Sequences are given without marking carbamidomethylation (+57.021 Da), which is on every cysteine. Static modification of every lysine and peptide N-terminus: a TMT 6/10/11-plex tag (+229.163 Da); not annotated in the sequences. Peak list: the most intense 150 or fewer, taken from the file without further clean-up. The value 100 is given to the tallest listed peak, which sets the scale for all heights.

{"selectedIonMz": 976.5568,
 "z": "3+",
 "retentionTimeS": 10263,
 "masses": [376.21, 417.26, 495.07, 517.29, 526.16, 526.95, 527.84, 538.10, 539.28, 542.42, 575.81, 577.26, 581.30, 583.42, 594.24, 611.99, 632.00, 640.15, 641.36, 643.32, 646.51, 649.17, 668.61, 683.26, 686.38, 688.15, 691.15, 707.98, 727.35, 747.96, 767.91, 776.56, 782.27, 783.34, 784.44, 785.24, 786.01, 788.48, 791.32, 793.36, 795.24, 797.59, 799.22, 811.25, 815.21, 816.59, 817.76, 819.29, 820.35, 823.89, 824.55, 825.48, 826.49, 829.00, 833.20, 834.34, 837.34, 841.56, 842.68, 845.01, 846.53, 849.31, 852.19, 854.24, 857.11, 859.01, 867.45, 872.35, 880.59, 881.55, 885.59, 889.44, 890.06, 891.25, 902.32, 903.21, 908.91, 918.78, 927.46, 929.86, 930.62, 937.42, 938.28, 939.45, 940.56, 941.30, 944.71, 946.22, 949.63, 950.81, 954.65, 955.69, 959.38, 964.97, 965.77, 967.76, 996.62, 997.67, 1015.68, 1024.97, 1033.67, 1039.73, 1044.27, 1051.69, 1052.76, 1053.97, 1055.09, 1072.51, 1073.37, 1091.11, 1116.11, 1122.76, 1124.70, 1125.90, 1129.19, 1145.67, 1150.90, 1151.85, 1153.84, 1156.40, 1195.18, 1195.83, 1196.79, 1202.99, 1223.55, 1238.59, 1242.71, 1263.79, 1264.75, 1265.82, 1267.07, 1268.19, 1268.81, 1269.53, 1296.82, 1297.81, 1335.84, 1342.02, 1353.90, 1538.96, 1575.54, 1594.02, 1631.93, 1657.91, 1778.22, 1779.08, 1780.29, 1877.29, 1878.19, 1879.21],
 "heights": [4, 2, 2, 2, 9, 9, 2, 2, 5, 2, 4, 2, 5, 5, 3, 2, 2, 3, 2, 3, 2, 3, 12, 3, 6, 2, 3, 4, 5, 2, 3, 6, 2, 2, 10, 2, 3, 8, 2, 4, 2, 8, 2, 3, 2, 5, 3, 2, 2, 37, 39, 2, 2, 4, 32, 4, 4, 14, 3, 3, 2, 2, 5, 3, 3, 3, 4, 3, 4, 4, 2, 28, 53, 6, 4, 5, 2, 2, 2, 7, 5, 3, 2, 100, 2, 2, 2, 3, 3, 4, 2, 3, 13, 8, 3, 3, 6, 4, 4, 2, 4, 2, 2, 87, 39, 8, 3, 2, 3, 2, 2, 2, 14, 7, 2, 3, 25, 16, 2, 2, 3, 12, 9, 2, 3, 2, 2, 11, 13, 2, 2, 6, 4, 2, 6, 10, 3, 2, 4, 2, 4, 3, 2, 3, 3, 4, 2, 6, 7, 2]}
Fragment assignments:
539.28: y(2) +YK
727.35: y(4) +ST
784.44: y(5) +G
841.56: y(6) +G
1051.69: y(8) +PL
1150.90: y(9) +V
1263.79: y(10) +I
1631.93: y(14)
686.38: b(4)
996.62: b(6) +FY
1124.70: b(8) +GA
1195.83: b(9) +A
1296.82: b(10) +T
1353.90: b(11) +G
833.20: b(14)^2 +PTL
1778.22: b(15) +I
889.44: b(15)^2
1877.29: b(16) +V
939.45: b(16)^2
1033.67: y(8)-H2O
1335.84: b(11)-H2O
823.89: b(14)-H2O^2
668.61: b(4)-H2O or b(11)-H2O^2
785.24: y(5) iso1
842.68: y(6) iso1
997.67: b(6) iso1
1052.76: y(8) iso1
1125.90: b(8) iso1
1151.85: y(9) iso1
1196.79: b(9) iso1
1878.19: b(16) iso1
Match: LETLFYGAATGPTLIVPLGGSTYK [confident]
Formula: C132[13C]8H221N27[15N]2O38; Precursor error: +0.8 ppm; Share of listed intensity explained: 52%; Bond coverage: 13 of 23; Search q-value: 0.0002; Source protein: Uncharacterized protein (PAPYR_3236, A0ABQ8UST7); Location: 144-167; Species: Paratrimastix pyriformis; Order not shown by the fragments: L1-L4, F5-Y6, G7-A8, P12-L14, P17-L18, S21-T22, Y23-K24

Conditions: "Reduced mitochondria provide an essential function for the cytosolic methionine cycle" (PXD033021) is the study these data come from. The biological material was derived from Paratrimastix pyriformis. Recorded for this sample: material: cells; tmt channels: differential centrifugation subcellular fractions (LOPIT). Proteolysis: trypsin. Tandem mass spectra were obtained on Orbitrap Fusion by means of CID fragmentation. MS2 resolution: low (0.5 m/z tolerance).